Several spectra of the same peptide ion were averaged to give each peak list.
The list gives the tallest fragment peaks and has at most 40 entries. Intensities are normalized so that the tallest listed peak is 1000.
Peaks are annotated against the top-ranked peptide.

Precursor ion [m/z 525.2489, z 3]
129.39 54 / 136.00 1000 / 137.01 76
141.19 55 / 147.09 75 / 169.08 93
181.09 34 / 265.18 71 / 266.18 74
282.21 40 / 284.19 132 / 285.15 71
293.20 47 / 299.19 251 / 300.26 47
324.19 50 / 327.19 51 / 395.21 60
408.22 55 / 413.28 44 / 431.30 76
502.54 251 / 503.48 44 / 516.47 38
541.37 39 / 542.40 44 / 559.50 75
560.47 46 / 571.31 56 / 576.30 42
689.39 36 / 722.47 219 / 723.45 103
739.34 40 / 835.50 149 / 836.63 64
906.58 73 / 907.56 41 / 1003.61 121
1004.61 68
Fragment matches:
| m/z | ion |
|---|---|
| 136.00 | imm(Y) |
| 299.19 | a2 |
| 502.54 | y8^2 |
| 722.47 | y5 |
| 835.50 | y6 |
| 284.19 | y2 |
| 1003.61 | y8 |
| 723.45 | y5 isotope |
| 431.30 | y3 |
| 147.09 | y1 |
| 559.50 | y4 |
| 266.18 | y2-18 |
| 906.58 | y7 |
| 1004.61 | y8 isotope |
| 836.63 | y6 isotope |
| 571.31 | b4 |
| 327.19 | b2 |
| 413.28 | y3-18 |
| 542.40 | y4-17 |
| 907.56 | y7 isotope |
| 739.34 | b6 |
| 541.37 | y4-18 |
Putative peptide: YYEDPALYQFHK
Assignment confidence: 0.99
Formula: C76H100N16O21
Cleavages seen: 9 of 11

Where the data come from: Taxon: Zea mays. The experiment used HCD for fragmentation. Fragments were measured at unit resolution, so match them within 0.5 m/z.